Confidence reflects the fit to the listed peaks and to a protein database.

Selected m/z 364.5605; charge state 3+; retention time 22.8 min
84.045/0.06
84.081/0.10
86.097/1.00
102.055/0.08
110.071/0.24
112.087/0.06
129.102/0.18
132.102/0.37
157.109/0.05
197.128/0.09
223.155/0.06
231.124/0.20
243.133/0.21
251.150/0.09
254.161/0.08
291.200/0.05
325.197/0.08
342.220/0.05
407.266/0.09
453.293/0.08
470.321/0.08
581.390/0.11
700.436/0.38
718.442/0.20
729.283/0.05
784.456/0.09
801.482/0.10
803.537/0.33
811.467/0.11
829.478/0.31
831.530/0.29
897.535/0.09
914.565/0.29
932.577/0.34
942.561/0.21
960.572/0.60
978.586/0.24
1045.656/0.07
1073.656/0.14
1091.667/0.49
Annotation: 132.102: y1, 254.161: b2, 325.197: b3, 453.293: b4, 581.390: b5, 291.200: b5++, 718.442: b6, 831.530: b7, 960.572: b8, 243.133: y2-H2O, 700.436: b6-H2O, 407.266: b7-H2O++, 942.561: b8-H2O, 803.537: a7, 932.577: a8, 1091.667: prec, 223.155: int(HL-CO), 251.150: int(HL), 84.045: E-H2O immonium, 84.081: K-NH3 immonium, 86.097: L/I immonium, 102.055: E immonium, 110.071: H immonium, 112.087: R-NH3 immonium
Top hit: RPAKKHLEL 99%
Monoisotopic mass: 1090.6611 Da
Explained intensity: 72%
From protein: U3 small nucleolar RNA-associated protein 15 homolog (UTP15, Q8TED0)
Neutral mass: 1090.660 Da
Residues the ladder does not order: R1-P2

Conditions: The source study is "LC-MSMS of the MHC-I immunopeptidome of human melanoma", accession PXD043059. Origin (species): Homo sapiens. The sample: extract: MHC class I immunoprecipitated peptides. No protease step here; the peptides were measured undigested. Instrument | orbitrap.